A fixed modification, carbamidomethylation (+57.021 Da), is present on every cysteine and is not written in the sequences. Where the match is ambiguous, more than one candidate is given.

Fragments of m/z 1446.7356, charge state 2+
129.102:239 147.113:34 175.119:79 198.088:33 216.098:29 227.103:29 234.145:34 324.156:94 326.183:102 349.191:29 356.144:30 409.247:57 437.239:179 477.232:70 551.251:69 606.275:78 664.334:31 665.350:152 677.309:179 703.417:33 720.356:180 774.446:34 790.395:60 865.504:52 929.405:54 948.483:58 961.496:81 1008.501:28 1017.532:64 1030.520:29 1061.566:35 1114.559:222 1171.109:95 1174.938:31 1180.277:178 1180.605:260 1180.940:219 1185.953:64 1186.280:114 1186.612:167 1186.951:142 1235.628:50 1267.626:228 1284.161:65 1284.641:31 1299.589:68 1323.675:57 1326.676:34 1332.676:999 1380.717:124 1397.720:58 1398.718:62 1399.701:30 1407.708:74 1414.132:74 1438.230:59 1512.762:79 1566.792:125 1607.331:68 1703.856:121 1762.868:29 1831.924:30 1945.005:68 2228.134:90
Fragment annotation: 175.12 (y1) | 198.09 (internal SQ-18) | 216.10 (internal SQ) | 227.10 (internal EP) | 324.16 (internal EPP) | 437.24 (internal PPEL) | 665.35 (b6) | 703.42 (y6) | 774.45 (y7) | 948.48 (b9) | 1017.53 (y9) | 1030.52 (y17(2+)) | 1061.57 (b10) | 1114.56 (y19(2+)) | 1171.11 (y20(2+)) | 1180.61 (y10) | 1235.63 (y21(2+)) | 1267.63 (y11) | 1284.16 (y22(2+)) | 1323.68 (y23-18(2+)) | 1326.68 (b12) | 1332.68 (y23(2+)) | 1380.72 (y12) | 1438.23 (parent-17(2+)) | 1512.76 (b13) | 1566.79 (y13) | 1703.86 (y14) | 1831.92 (y15) | 1945.01 (y16) | 2228.13 (y19)
Possible sequences: {"VEPPELPADLQHWISYNEASSQLLR": 0.99}
Elemental formula: C130H198N34O41
Explained intensity: 56%
Bond coverage: 17 of 24

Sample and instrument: This sample is of Homo sapiens origin. Recorded for this sample: material: kidney tissue; method: LC-MS/MS, Q Exactive HF. The proteins had been digested by trypsin. The peptide ions were fragmented by HCD.